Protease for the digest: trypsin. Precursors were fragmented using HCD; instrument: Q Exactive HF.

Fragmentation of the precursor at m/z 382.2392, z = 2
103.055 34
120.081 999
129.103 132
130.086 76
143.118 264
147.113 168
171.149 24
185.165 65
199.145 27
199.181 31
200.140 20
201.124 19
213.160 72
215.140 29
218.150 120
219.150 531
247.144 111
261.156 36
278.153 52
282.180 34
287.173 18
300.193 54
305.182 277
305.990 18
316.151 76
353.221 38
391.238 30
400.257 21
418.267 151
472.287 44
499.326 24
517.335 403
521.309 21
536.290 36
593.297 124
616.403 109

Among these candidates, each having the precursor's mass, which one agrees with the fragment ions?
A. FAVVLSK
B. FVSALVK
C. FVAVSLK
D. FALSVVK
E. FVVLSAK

Choice E (FVVLSAK). b and y ions matched: 2 for A, 4 for B, 4 for C, 2 for D and 7 for E.

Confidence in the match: 0.99
Fragment annotation:
120.081: imm F
129.103: y1-H2O+
130.086: y1-NH3+
147.113: y1+
171.149: internal VV-CO
185.165: internal VL-CO
199.145: internal VV
200.140: y2-H2O+
201.124: y2-NH3+
213.160: internal VL
218.150: y2+
219.150: a2+
247.144: b2+
287.173: y3-H2O+
300.193: y6-NH3++
305.182: y3+
400.257: y4-H2O+
418.267: y4+
499.326: y5-H2O+
517.335: y5+
616.403: y6+